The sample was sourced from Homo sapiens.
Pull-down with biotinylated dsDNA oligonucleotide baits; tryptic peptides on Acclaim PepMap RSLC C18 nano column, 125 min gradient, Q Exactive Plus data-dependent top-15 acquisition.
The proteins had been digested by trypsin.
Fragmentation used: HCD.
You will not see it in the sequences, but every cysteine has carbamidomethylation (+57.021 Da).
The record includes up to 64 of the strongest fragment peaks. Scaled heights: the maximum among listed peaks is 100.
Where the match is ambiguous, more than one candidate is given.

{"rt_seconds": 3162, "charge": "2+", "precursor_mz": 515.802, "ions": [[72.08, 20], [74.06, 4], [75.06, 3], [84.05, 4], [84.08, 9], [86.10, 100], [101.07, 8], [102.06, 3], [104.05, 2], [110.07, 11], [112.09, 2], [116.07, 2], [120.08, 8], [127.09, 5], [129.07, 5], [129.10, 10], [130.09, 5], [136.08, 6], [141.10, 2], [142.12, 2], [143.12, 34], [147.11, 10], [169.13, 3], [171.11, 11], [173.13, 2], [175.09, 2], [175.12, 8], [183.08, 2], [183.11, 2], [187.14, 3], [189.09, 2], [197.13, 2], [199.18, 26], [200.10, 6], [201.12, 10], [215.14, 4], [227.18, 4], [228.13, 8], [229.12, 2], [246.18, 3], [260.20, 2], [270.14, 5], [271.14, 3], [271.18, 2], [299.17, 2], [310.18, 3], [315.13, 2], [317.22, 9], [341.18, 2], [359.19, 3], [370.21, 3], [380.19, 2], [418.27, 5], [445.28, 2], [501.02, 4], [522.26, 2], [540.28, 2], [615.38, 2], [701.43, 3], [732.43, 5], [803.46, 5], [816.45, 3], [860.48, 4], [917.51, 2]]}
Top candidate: GIGAGGSITGLK, almost certain, 99%
Monoisotopic mass: 1029.5819 Da
Share of listed intensity explained: 62%
Backbone bonds with an ion: 7 of 11
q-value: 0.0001
From protein: DNA damage-binding protein 2 (DDB2, Q92466)
Fragment assignments:
74.06 → imm. T
84.08 → imm. K-NH3
86.10 → imm. L/I
101.07 → internal GA-CO
129.07 → internal GA
129.10 → y1-H2O
130.09 → y1-NH3
143.12 → a2
147.11 → y1
171.11 → b2
173.13 → internal SI-CO
183.11 → internal SI-H2O
187.14 → internal IT-CO
197.13 → internal IT-H2O
201.12 → internal SI
215.14 → internal IT
228.13 → b3
260.20 → y2
271.18 → a4
299.17 → b4
317.22 → y3
359.19 → internal GSIT
418.27 → y4
732.43 → y8
803.46 → y9
860.48 → y10